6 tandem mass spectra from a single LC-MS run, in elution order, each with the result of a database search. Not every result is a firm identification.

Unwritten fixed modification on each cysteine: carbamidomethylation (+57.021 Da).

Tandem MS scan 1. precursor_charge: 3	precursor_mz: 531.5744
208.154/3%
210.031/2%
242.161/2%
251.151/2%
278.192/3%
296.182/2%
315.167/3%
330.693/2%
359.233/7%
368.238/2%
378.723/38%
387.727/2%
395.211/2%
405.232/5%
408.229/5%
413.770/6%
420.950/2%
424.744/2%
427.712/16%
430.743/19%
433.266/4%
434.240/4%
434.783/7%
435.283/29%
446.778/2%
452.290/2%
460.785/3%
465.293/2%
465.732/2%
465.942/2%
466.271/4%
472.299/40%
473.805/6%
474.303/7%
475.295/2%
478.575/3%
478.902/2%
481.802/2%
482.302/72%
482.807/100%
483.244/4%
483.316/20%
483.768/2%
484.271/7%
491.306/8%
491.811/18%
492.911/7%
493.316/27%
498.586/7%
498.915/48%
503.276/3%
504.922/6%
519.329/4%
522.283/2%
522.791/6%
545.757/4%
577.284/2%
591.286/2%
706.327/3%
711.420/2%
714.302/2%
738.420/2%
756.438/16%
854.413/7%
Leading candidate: R[Label:13C(6)]R[Label:13C(6)]HES[Phospho]EEGDSHR[Label:13C(6)] (65%)
Annotated peaks:
208.154/3% ?
210.031/2% ?
242.161/2% ?
251.151/2% ?
278.192/3% ?
296.182/2% b4 2+
315.167/3% ?
330.693/2% b5-H3PO4 2+
359.233/7% ?
368.238/2% ?
378.723/38% ?
387.727/2% ?
395.211/2% b6-H3PO4 2+
405.232/5% y3
408.229/5% ?
413.770/6% ?
420.950/2% ?
424.744/2% ?
427.712/16% ?
430.743/19% ?
433.266/4% ?
434.240/4% ?
434.783/7% ?
435.283/29% ?
446.778/2% ?
452.290/2% ?
460.785/3% ?
465.293/2% ?
465.732/2% ?
465.942/2% ?
466.271/4% ?
472.299/40% ?
473.805/6% ?
474.303/7% ?
475.295/2% ?
478.575/3% ?
478.902/2% ?
481.802/2% ?
482.302/72% ?
482.807/100% ?
483.244/4% ?
483.316/20% ?
483.768/2% ?
484.271/7% ?
491.306/8% ?
491.811/18% ?
492.911/7% ?
493.316/27% ?
498.586/7% ?
498.915/48% parent-H3PO4 3+
503.276/3% ?
504.922/6% ?
519.329/4% ?
522.283/2% ?
522.791/6% ?
545.757/4% b9-H3PO4 2+
577.284/2% y5
591.286/2% ?
706.327/3% y6
711.420/2% ?
714.302/2% ?
738.420/2% ?
756.438/16% ?
854.413/7% ?

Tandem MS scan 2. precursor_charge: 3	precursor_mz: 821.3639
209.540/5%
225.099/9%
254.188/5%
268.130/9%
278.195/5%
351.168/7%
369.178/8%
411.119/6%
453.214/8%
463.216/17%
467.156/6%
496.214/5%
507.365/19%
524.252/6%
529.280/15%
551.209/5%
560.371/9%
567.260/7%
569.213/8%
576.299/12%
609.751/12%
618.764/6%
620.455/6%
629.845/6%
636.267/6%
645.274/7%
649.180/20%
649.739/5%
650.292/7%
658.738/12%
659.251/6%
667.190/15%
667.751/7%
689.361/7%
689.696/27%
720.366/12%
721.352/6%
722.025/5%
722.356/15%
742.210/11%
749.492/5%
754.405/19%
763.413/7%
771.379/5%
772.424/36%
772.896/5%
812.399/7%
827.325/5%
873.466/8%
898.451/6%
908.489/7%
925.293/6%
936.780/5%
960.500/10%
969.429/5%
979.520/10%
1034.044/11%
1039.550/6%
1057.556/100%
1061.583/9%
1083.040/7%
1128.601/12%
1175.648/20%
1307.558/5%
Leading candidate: SHMS[Phospho]GSPGPGGSNTAPSTPVIGGSDK (55%); or SHMSGS[Phospho]PGPGGSNTAPSTPVIGGSDK (30%); or S[Phospho]HMSGSPGPGGSNTAPSTPVIGGSDK (5%)
The site of the modification is ambiguous.
Annotated peaks for the leading candidate:
209.540/5% ?
225.099/9% b2
254.188/5% ?
268.130/9% ?
278.195/5% ?
351.168/7% ?
369.178/8% ?
411.119/6% ?
453.214/8% PGPGGS internal
463.216/17% y5
467.156/6% ?
496.214/5% ?
507.365/19% ?
524.252/6% ?
529.280/15% y11 2+
551.209/5% ?
560.371/9% ?
567.260/7% ?
569.213/8% b6-H3PO4
576.299/12% y6
609.751/12% ?
618.764/6% b14-H3PO4 2+
620.455/6% ?
629.845/6% ?
636.267/6% ?
645.274/7% ?
649.180/20% b6-H2O
649.739/5% ?
650.292/7% ?
658.738/12% b14-H2O 2+
659.251/6% ?
667.190/15% b6
667.751/7% b14 2+
689.361/7% ?
689.696/27% ?
720.366/12% ?
721.352/6% ?
722.025/5% ?
722.356/15% ?
742.210/11% ?
749.492/5% ?
754.405/19% y8-H2O
763.413/7% ?
771.379/5% ?
772.424/36% y8
772.896/5% y17 2+
812.399/7% y18-H2O 2+
827.325/5% ?
873.466/8% y9
898.451/6% y20 2+
908.489/7% ?
925.293/6% ?
936.780/5% ?
960.500/10% y10
969.429/5% ?
979.520/10% ?
1034.044/11% ?
1039.550/6% y11-H2O
1057.556/100% y11
1061.583/9% ?
1083.040/7% ?
1128.601/12% y12
1175.648/20% ?
1307.558/5% b15-H3PO4

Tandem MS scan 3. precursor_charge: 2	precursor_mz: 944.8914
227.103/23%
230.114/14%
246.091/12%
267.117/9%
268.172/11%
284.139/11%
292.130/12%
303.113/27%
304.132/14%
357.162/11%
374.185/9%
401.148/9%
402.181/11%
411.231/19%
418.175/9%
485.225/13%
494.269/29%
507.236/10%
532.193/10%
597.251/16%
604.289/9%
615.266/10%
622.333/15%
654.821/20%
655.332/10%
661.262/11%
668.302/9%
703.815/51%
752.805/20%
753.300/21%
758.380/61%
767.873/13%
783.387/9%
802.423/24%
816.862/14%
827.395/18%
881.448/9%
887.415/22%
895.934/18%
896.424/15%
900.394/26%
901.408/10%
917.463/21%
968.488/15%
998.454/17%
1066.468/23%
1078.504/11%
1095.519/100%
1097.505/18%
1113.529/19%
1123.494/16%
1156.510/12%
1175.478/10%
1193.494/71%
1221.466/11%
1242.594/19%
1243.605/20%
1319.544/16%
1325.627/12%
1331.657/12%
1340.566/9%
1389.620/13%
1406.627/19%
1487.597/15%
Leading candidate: MNGVM[Oxidation]FPGNS[Phospho]PSYTER[Label:13C(6)] (99%)
PTMs: oxidation on M5, phosphorylation on S10 and a heavy SILAC label on R16; Chemical formula: C70[13C]6H116N21O29PS2; Residues the ladder does not order: M1-N2, P7-S10, P11-Y13, T14-R16
Annotated peaks:
227.103/23% ?
230.114/14% ?
246.091/12% b2
267.117/9% ?
268.172/11% ?
284.139/11% ?
292.130/12% ?
303.113/27% b3
304.132/14% GVM[Oxidation] internal
357.162/11% ?
374.185/9% a4
401.148/9% ?
402.181/11% b4
411.231/19% y3
418.175/9% NGVM[Oxidation] internal
485.225/13% ?
494.269/29% ?
507.236/10% ?
532.193/10% b5-NH3
597.251/16% y10 2+
604.289/9% ?
615.266/10% ?
622.333/15% ?
654.821/20% ?
655.332/10% ?
661.262/11% ?
668.302/9% ?
703.815/51% ?
752.805/20% ?
753.300/21% ?
758.380/61% y6
767.873/13% ?
783.387/9% ?
802.423/24% ?
816.862/14% ?
827.395/18% y7-H3PO4
881.448/9% ?
887.415/22% ?
895.934/18% ?
896.424/15% ?
900.394/26% ?
901.408/10% ?
917.463/21% ?
968.488/15% ?
998.454/17% ?
1066.468/23% ?
1078.504/11% ?
1095.519/100% y10-H3PO4
1097.505/18% ?
1113.529/19% ?
1123.494/16% ?
1156.510/12% ?
1175.478/10% y10-H2O
1193.494/71% y10
1221.466/11% ?
1242.594/19% y11-H3PO4
1243.605/20% y11-H3PO4 isotope
1319.544/16% ?
1325.627/12% ?
1331.657/12% ?
1340.566/9% y11
1389.620/13% y12-H3PO4
1406.627/19% ?
1487.597/15% y12

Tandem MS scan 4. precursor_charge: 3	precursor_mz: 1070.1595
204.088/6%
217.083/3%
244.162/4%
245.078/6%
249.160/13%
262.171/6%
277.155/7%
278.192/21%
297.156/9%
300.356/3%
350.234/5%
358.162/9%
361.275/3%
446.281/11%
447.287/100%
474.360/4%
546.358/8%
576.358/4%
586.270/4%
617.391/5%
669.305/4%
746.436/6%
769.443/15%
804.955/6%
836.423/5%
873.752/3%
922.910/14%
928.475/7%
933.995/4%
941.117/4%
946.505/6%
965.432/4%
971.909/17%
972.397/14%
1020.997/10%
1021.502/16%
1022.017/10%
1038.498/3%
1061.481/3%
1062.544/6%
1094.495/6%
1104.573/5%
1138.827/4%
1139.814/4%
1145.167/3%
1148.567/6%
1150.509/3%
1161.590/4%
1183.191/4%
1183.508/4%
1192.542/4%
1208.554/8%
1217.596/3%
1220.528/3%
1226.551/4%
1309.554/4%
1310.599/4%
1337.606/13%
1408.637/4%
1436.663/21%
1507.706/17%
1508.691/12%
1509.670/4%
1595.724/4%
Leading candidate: DEIVEIHEENEVASGTQS[Phospho]GGTEAEAVPAQK[Label:2H(4)] (70%); or DEIVEIHEENEVASGT[Phospho]QSGGTEAEAVPAQK[Label:2H(4)] (15%); or DEIVEIHEENEVAS[Phospho]GTQSGGTEAEAVPAQK[Label:2H(4)] (10%)
The site of the modification is ambiguous.
Annotated peaks for the leading candidate:
204.088/6% ?
217.083/3% a2
244.162/4% ?
245.078/6% b2
249.160/13% ?
262.171/6% y2-NH3
277.155/7% ?
278.192/21% ?
297.156/9% PAQ internal
300.356/3% ?
350.234/5% y3
358.162/9% b3
361.275/3% ?
446.281/11% ?
447.287/100% y4
474.360/4% ?
546.358/8% y5
576.358/4% ?
586.270/4% b5
617.391/5% y6
669.305/4% b11 2+
746.436/6% y7
769.443/15% ?
804.955/6% ?
836.423/5% b7
873.752/3% ?
922.910/14% ?
928.475/7% ?
933.995/4% ?
941.117/4% ?
946.505/6% y9
965.432/4% ?
971.909/17% ?
972.397/14% ?
1020.997/10% ?
1021.502/16% ?
1022.017/10% ?
1038.498/3% ?
1061.481/3% ?
1062.544/6% ?
1094.495/6% b9
1104.573/5% y11
1138.827/4% ?
1139.814/4% ?
1145.167/3% ?
1148.567/6% ?
1150.509/3% ?
1161.590/4% y12
1183.191/4% ?
1183.508/4% ?
1192.542/4% ?
1208.554/8% b10
1217.596/3% ?
1220.528/3% ?
1226.551/4% ?
1309.554/4% ?
1310.599/4% y13-H2O
1337.606/13% b11
1408.637/4% ?
1436.663/21% b12
1507.706/17% b13
1508.691/12% ?
1509.670/4% ?
1595.724/4% ?

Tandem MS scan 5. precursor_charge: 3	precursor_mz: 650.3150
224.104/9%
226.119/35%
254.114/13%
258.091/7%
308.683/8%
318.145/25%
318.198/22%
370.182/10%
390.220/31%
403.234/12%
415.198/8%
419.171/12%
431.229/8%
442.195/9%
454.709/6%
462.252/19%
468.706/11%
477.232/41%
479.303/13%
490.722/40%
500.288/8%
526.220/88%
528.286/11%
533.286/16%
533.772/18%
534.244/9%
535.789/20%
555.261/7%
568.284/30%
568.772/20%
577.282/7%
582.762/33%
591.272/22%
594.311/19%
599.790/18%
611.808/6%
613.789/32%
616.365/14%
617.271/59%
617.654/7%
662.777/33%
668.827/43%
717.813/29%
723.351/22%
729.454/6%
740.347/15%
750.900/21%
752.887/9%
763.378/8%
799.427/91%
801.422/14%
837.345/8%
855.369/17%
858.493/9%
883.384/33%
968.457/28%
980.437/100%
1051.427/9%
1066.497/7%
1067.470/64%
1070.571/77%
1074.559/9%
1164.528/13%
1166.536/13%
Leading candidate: SS[Phospho]PPPGYIPDELHQVAR[Label:13C(6)] (70%); or S[Phospho]SPPPGYIPDELHQVAR[Label:13C(6)] (20%)
The site of the modification is ambiguous.
Annotated peaks for the leading candidate:
224.104/9% ?
226.119/35% ?
254.114/13% b3-H3PO4
258.091/7% ?
308.683/8% y5 2+
318.145/25% ?
318.198/22% ?
370.182/10% ?
390.220/31% ?
403.234/12% ?
415.198/8% ?
419.171/12% ?
431.229/8% ?
442.195/9% ?
454.709/6% ?
462.252/19% ?
468.706/11% ?
477.232/41% ?
479.303/13% y4
490.722/40% ?
500.288/8% ?
526.220/88% ?
528.286/11% ?
533.286/16% y14 3+
533.772/18% ?
534.244/9% ?
535.789/20% y9 2+
555.261/7% ?
568.284/30% ?
568.772/20% ?
577.282/7% ?
582.762/33% ?
591.272/22% ?
594.311/19% ?
599.790/18% ?
611.808/6% ?
613.789/32% ?
616.365/14% y5
617.271/59% ?
617.654/7% parent-H3PO4 3+
662.777/33% ?
668.827/43% ?
717.813/29% ?
723.351/22% ?
729.454/6% y6
740.347/15% ?
750.900/21% y13 2+
752.887/9% ?
763.378/8% ?
799.427/91% y14 2+
801.422/14% ?
837.345/8% ?
855.369/17% ?
858.493/9% y7
883.384/33% ?
968.457/28% ?
980.437/100% ?
1051.427/9% ?
1066.497/7% ?
1067.470/64% ?
1070.571/77% y9
1074.559/9% ?
1164.528/13% ?
1166.536/13% ?

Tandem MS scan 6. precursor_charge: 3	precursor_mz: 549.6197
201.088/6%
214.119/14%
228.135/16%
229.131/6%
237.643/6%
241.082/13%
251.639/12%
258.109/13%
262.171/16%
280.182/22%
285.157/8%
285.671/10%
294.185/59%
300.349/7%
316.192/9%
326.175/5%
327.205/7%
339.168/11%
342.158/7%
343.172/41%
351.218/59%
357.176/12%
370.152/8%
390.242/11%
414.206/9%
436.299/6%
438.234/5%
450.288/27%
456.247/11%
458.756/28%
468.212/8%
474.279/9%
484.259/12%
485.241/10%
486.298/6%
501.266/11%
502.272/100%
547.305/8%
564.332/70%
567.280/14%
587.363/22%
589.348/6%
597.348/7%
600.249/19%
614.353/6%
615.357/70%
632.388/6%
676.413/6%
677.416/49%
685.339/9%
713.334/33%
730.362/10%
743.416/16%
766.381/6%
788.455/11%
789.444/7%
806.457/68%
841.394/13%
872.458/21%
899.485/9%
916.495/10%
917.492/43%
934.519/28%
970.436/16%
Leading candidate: K[Label:2H(4)]GGS[Phospho]WIQEINVAEK[Label:2H(4)] (99%)
PTMs: a SILAC label on K1, phosphorylation on S4 and a SILAC label on K14; Chemical formula: C69H104[2H]8N19O25P; Residues the ladder does not order: K1-W5, E13-K14
Annotated peaks:
201.088/6% AE internal
214.119/14% NV internal
228.135/16% IN internal
229.131/6% ?
237.643/6% ?
241.082/13% ?
251.639/12% b5-H3PO4 2+
258.109/13% QE internal
262.171/16% y2-H2O
280.182/22% y2
285.157/8% NVA internal
285.671/10% ?
294.185/59% ?
300.349/7% ?
316.192/9% b4-H3PO4
326.175/5% ?
327.205/7% INV internal
339.168/11% EIN-H2O internal
342.158/7% ?
343.172/41% ?
351.218/59% y3
357.176/12% EIN internal
370.152/8% ?
390.242/11% ?
414.206/9% ?
436.299/6% ?
438.234/5% ?
450.288/27% y4
456.247/11% EINV internal
458.756/28% y8-H2O 2+
468.212/8% ?
474.279/9% ?
484.259/12% ?
485.241/10% QEIN internal
486.298/6% ?
501.266/11% ?
502.272/100% b5-H3PO4
547.305/8% y5-NH3
564.332/70% y5
567.280/14% ?
587.363/22% ?
589.348/6% ?
597.348/7% ?
600.249/19% b5
614.353/6% ?
615.357/70% b6-H3PO4
632.388/6% ?
676.413/6% ?
677.416/49% y6
685.339/9% a6
713.334/33% b6
730.362/10% ?
743.416/16% b7-H3PO4
766.381/6% ?
788.455/11% y7-H2O
789.444/7% ?
806.457/68% y7
841.394/13% b7
872.458/21% b8-H3PO4
899.485/9% ?
916.495/10% ?
917.492/43% y8-NH3
934.519/28% y8
970.436/16% b8

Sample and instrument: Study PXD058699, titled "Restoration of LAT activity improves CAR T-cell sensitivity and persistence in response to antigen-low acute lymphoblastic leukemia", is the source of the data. Biological source: Homo sapiens. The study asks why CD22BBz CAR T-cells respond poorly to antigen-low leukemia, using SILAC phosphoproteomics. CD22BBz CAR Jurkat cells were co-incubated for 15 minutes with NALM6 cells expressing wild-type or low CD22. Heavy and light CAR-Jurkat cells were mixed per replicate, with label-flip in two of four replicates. Proteolytic enzyme: trypsin. Mass spectrometer: Q Exactive HF-X. Fragmentation method: HCD.